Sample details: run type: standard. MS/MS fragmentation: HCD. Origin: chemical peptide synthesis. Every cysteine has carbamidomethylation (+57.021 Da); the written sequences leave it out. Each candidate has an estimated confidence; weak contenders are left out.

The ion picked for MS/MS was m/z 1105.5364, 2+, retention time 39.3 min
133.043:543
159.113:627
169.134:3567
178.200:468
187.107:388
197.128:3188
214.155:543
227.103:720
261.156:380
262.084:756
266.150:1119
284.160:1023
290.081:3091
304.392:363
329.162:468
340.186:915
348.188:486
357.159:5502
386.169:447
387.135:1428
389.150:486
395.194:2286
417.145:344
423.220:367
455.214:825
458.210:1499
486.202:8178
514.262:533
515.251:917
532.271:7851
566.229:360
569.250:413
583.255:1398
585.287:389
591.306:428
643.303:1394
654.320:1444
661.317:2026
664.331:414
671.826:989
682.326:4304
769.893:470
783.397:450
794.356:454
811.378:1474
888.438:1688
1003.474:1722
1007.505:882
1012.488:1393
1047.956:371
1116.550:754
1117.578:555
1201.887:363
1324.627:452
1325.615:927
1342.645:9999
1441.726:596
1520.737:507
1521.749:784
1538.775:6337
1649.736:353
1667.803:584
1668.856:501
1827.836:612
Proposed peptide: SVPVCEPVPEIDNIEPSSNK
Conf.: 0.99
Modifications: only the fixed ones | Elemental formula: C94H152N24O35S | Matched intensity: 84% | Precursor neutral mass: 2209.058 Da
Annotated peaks: [(133.043, "Imm-C(cam)"), (159.113, "a2"), (169.134, "int. VP-CO"), (187.107, "b2"), (197.128, "int. VP"), (227.103, "int. EP"), (261.156, "y2"), (262.084, "int. CE-CO"), (266.150, "b3-H2O"), (284.160, "b3"), (290.081, "int. CE"), (340.186, "int. PEI"), (348.188, "y3"), (357.159, "int. PVC"), (386.169, "int. PSSN"), (387.135, "int. CEP"), (389.150, "int. VCE"), (423.220, "int. EPVP"), (455.214, "int. PEID"), (486.202, "int. PVCE"), (514.262, "y5-H2O"), (515.251, "y5-NH3"), (532.271, "y5"), (583.255, "int. PVCEP"), (643.303, "y6-H2O"), (661.317, "y6"), (671.826, "y12 2+"), (682.326, "int. PVCEPV"), (769.893, "y14 2+"), (888.438, "y8"), (1003.474, "y9"), (1012.488, "y18 2+"), (1116.550, "y10"), (1324.627, "y12-H2O"), (1325.615, "y12-NH3"), (1342.645, "y12"), (1441.726, "y13"), (1520.737, "y14-H2O"), (1521.749, "y14-NH3"), (1538.775, "y14"), (1667.803, "y15"), (1827.836, "y16")]